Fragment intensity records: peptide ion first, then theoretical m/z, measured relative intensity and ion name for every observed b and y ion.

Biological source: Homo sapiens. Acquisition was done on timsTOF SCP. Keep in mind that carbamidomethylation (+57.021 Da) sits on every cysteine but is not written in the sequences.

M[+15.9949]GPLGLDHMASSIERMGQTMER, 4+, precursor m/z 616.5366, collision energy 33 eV
563.755	46	b11++
585.307	45	b6+
669.319	73	y11++
712.835	100	y12++
721.330	24	y6+
748.353	53	y13++
813.873	60	y14++
882.403	56	y15++

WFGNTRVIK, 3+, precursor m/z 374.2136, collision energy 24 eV
467.777	54	y8++
515.366	58	y4+
606.267	44	b5+
616.414	100	y5+
730.457	38	y6+
762.368	53	b6+
787.478	62	y7+

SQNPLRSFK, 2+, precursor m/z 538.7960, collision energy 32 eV
294.181	66	y2+
330.141	52	b3+
381.213	36	y3+
537.314	56	y4+
540.278	26	b5+
650.398	40	y5+
696.379	19	b6+
747.451	100	y6+
783.411	29	b7+
861.494	89	y7+
930.479	34	b8+

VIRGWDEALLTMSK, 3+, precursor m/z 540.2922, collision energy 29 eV
234.145	51	y2+
346.704	17	y6++
364.198	49	b6++
365.185	92	y3+
369.261	24	b3+
428.719	35	b7++
464.238	68	b8++
466.233	65	y4+
579.317	100	y5+
612.362	43	b5+
692.401	60	y6+
727.389	81	b6+
736.882	44	b13++
760.401	60	y13++
763.438	29	y7+
856.431	52	b7+
892.481	38	y8+
927.468	53	b8+
1040.552	30	b9+

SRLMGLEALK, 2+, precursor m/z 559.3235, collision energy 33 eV
244.140	28	b2+
260.197	39	y2+
331.234	28	y3+
357.224	26	b3+
460.277	30	y4+
488.265	45	b4+
545.286	31	b5+
573.361	13	y5+
630.382	25	y6+
658.370	34	b6+
761.423	23	y7+
787.413	88	b7+
858.450	100	b8+
874.507	36	y8+
971.534	46	b9+

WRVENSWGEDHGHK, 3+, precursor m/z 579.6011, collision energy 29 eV
341.193	61	y3+
343.188	28	b2+
361.664	73	y6++
386.690	78	b6++
390.175	88	y7++
442.256	38	b3+
478.252	56	y4+
479.730	100	b7++
483.215	77	y8++
571.299	55	b4+
583.752	70	y10++
593.279	44	y5+
685.342	40	b5+
698.805	53	b11++
722.322	80	y6+
772.374	89	b6+
779.343	83	y7+
795.845	60	b13++
958.453	71	b7+
965.422	41	y8+
1052.454	31	y9+
1144.517	38	b9+

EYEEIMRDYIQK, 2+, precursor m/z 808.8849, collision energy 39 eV
275.171	100	y2+
293.113	71	b2+
388.255	98	y3+
422.156	60	b3+
551.198	45	b4+
551.319	48	y4+
664.282	49	b5+
666.346	49	y5+
822.447	44	y6+
953.487	16	y7+
1066.451	32	b8+
1195.614	45	y9+
1229.514	41	b9+

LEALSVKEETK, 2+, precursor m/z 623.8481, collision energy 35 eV
243.134	45	b2+
248.160	38	y2+
314.171	29	b3+
427.255	16	b4+
506.246	26	y4+
514.287	20	b5+
634.341	100	y5+
733.409	50	y6+
741.451	18	b7+
820.441	83	y7+
870.493	22	b8+
933.525	37	y8+
1004.562	10	y9+

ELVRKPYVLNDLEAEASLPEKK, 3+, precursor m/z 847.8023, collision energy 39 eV
486.772	97	y9++
493.295	82	b8++
498.303	38	b4+
501.303	29	y4+
606.859	48	b10++
607.835	46	y11++
664.372	92	b11++
701.419	37	y6+
720.914	7	b12++
772.456	58	y7+
785.435	48	b13++
820.954	71	b14++
885.475	100	b15++
886.515	7	b7+
901.499	37	y8+
920.994	55	b16++
964.510	32	b17++
972.536	7	y9+
985.583	35	b8+
1021.052	39	b18++
1022.552	63	y18++
1101.579	15	y10+
1134.099	60	b20++
1214.663	42	y11+
1329.690	46	y12+

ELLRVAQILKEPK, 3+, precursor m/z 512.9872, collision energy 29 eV
244.166	35	y2+
364.239	43	y6++
373.208	44	y3+
462.287	45	b8++
463.787	47	y8++
501.303	52	y4+
512.319	42	b4+
513.321	48	y9++
591.372	27	y10++
611.388	22	b5+
614.387	100	y5+
647.398	74	b11++
647.914	41	y11++
682.425	34	b6+
695.924	32	b12++
704.456	23	y12++
727.471	36	y6+
810.483	55	b7+
855.530	12	y7+
923.567	28	b8+
1025.635	26	y9+
1036.651	17	b9+
1164.746	31	b10+